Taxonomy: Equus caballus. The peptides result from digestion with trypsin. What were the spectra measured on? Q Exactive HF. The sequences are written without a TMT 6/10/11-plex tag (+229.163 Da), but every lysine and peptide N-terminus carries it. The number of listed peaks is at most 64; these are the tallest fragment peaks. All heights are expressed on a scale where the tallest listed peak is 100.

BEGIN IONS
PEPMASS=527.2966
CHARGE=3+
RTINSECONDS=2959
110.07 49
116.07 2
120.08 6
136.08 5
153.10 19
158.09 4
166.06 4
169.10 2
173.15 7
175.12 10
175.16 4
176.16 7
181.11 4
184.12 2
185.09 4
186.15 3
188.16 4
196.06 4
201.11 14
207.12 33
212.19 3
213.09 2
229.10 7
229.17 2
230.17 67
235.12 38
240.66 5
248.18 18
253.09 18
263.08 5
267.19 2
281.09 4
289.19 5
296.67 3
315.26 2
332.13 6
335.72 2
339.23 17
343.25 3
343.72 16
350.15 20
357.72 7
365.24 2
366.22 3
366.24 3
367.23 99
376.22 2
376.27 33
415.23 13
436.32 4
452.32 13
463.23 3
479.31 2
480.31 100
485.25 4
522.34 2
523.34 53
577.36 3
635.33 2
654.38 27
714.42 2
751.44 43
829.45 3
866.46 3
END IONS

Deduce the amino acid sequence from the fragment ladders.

Precursor m/z 527.2966 at 3+ works out to 1578.868 Da neutral mass.

Starting from water plus a proton (19.018), the y series reads from the C-terminus:
y1 376.27: +357.25 = K(+229.16)
y2 523.34: +147.07 = F
y3 654.38: +131.04 = M
y4 751.44: +97.06 = P
y5 866.46: +115.02 = D
From the final y ion to the whole peptide (MH+): 713.42 = a gap (residues unknown)

Beginning at a proton (1.007), read the b ions from the N-terminus:
b1 367.23: +366.22 = H with the terminal +229.16
b2 480.31: +113.08 = L/I
b3 577.36: +97.05 = P
b4 714.42: +137.06 = H
b5 829.45: +115.03 = D

HLPHDPMFK is the matched peptide, and its calculated mass is 1578.875 Da. These steps cannot tell L from I.

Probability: 99%
Labelled peaks: 480.31: b2 | 367.23: b1 | 230.17: tag ion | 523.34: y2 | 110.07: H immonium | 751.44: y4 | 235.12: int PH | 207.12: int PH-CO | 376.27: y1 | 654.38: y3 | 350.15: int PHD | 253.09: int HD | 339.23: a1 | 201.11: int PM-CO | 452.32: a2 | 415.23: b5(2+) | 357.72: b4(2+) | 229.10: int PM | 120.08: F immonium | 240.66: b2(2+) | 289.19: b3(2+) | 185.09: int DP-CO | 829.45: b5 | 866.46: y5 | 463.23: int LPHD | 577.36: b3 | 213.09: int DP | 714.42: b4 | 376.22: y4(2+) | 184.12: b1(2+)